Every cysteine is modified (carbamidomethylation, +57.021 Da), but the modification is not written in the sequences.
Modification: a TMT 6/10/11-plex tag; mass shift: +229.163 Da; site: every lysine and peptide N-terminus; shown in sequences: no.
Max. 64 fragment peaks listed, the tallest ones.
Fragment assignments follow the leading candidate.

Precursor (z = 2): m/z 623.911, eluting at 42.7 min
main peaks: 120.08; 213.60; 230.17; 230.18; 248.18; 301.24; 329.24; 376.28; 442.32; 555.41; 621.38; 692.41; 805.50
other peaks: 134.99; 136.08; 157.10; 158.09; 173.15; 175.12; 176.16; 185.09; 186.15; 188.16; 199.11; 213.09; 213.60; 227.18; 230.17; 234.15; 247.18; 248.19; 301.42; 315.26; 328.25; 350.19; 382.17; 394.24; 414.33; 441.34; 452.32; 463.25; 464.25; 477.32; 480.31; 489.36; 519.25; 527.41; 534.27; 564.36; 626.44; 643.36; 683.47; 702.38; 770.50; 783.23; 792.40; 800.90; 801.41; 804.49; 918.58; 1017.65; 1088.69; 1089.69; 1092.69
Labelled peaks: 227.18 int IL, 230.17 whole tag, 301.24 a(1), 329.24 b(1), 376.28 y(1), 414.33 a(2), 442.32 b(2), 477.32 y(2), 527.41 a(3), 555.41 b(3), 564.36 y(3), 621.38 y(4), 626.44 b(4), 683.47 b(5), 692.41 y(5), 770.50 b(6), 805.50 y(6), 918.58 y(7)
Best hit: VILAGSTK (confident, 99%)
Elemental formula: C51[13C]8H105N11[15N]2O15
Theoretical neutral mass: 1245.8062 Da
Bond coverage: 7 of 7
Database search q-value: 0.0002
Measured neutral mass: 1245.807 Da
Stretches of unproven order: none

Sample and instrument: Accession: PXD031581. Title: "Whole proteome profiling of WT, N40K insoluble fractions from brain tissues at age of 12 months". Derived from Mus musculus. Sample details: run type: fraction series; material: hippocampus; time: 12 months of age; extract: RIPA-insoluble fraction (8 M urea, 2% SDS); tmt mix: wild type and N40K transgenic; fraction: 36. Protein digestion was performed with trypsin. The peptide ions were fragmented by HCD; the mass spectrometer was Q Exactive HF.